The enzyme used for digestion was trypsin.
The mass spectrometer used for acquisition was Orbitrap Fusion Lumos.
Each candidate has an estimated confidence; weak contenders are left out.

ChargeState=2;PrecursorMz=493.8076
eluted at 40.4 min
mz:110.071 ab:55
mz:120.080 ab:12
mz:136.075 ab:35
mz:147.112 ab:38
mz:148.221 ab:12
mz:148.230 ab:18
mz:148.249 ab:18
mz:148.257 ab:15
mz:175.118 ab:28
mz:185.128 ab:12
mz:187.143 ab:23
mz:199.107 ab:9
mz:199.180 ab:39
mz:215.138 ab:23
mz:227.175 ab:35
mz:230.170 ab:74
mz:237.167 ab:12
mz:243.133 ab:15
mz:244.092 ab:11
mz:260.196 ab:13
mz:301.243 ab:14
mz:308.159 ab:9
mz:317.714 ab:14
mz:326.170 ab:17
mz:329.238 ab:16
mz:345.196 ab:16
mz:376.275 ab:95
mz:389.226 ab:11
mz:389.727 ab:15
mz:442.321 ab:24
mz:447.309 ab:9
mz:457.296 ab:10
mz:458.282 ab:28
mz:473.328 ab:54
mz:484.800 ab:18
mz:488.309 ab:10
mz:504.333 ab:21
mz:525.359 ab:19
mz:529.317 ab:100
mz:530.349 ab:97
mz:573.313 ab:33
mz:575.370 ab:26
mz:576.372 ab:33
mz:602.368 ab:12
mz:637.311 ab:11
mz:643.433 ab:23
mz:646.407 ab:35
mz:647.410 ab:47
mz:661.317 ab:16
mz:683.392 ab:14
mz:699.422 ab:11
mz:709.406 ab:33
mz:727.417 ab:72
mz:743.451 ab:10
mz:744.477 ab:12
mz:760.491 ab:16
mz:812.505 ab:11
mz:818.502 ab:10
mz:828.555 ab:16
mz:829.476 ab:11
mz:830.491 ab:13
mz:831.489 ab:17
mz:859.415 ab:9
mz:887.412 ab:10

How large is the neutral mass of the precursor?
Neutral mass: 985.601 Da; formula: (m/z − 1.00728) × 2.

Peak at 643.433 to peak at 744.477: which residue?
Difference 101.044, in line with threonine (T) (residue mass 101.048).

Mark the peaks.
376.275 [y1], 473.328 [y2], 530.349 [y3], 643.433 [y4], 744.477 [y5], 243.133 [b2], 326.170 [b3-H2O], 215.138 [a2], 484.800 [parent-H2O^2+], 230.170 [whole tag]

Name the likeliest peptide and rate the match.
[Acetyl]-VTTLGPK[TMT6plex]
Assignment confidence: 99%

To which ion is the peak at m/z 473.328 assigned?
The signal at m/z 473.328 is annotated y2: the last 2 residues (PK), charge 1+.

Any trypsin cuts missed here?
The peptide contains none.

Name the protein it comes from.
Leishmanolysin-like peptidase (LMLN, A0ABI7XH92), residues 2 to 8.